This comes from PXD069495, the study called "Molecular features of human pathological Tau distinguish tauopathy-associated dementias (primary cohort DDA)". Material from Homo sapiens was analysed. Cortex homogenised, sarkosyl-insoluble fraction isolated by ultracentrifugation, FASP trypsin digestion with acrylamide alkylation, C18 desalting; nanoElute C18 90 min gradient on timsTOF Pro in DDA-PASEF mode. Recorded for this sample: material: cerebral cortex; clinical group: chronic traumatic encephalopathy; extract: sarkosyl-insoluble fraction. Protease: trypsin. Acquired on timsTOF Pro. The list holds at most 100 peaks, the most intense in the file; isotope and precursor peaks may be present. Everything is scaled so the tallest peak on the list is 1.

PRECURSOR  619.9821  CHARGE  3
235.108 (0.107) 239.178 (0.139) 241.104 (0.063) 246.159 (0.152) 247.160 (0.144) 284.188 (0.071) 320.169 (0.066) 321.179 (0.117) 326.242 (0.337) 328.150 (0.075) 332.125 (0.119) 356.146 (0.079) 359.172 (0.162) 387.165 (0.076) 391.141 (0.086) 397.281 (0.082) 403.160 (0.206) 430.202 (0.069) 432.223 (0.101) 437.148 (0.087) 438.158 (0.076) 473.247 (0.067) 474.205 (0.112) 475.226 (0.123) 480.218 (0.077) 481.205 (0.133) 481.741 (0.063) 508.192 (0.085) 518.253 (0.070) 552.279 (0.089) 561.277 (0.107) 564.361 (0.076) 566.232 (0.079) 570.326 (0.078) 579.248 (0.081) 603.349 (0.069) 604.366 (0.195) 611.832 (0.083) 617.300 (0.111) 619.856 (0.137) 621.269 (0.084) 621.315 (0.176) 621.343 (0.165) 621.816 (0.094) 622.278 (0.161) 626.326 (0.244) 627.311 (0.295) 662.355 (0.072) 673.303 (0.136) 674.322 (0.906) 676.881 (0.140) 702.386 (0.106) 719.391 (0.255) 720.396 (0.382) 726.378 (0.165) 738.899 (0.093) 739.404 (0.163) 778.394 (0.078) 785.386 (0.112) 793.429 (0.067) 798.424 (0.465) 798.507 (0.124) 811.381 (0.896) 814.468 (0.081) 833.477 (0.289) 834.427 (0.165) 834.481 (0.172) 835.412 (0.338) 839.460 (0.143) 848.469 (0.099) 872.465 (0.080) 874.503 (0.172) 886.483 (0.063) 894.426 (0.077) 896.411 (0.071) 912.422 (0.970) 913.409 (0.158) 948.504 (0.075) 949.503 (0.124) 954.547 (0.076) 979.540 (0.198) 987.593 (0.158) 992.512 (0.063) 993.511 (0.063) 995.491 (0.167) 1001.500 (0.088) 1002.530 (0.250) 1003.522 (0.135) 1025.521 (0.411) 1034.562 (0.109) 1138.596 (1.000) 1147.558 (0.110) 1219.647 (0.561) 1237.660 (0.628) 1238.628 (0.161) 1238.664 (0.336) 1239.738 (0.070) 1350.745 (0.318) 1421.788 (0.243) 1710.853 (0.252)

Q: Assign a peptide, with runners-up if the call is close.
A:
1) FDC[Propionamide]AIVLLTHGANADAR: 99%

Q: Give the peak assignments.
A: 246.159: y_2 | 432.223: y_4 | 617.300: y_6 | 674.322: y_7 | 811.381: y_8 | 912.422: y_9 | 1025.521: y_10 | 1138.596: y_11 | 1237.660: y_12 | 1350.745: y_13 | 1421.788: y_14 | 798.424: y_15^2+ | 1710.853: y_16 | 437.148: b_3 | 508.192: b_4 | 894.426: y_9-H2O | 1219.647: y_12-H2O | 702.386: y_14-H2O^2+ | 235.108: a_2 | 326.242: internal IVL | 397.281: internal AIVL | 474.205: internal DC[Propionamide]AI | 1238.664: y_12 iso1

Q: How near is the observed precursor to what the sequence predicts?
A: Using the theoretical m/z of 619.9807, one obtains an error of +2.2 ppm.

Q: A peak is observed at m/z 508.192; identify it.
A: The peak at m/z 508.192 is the ion b_4, which here means the first 4 residues (FDCA), charge 1+.

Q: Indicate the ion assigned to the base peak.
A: Assignment for m/z 1138.596: y_11, i.e. the last 11 residues (LLTHGANADAR), charge 1+.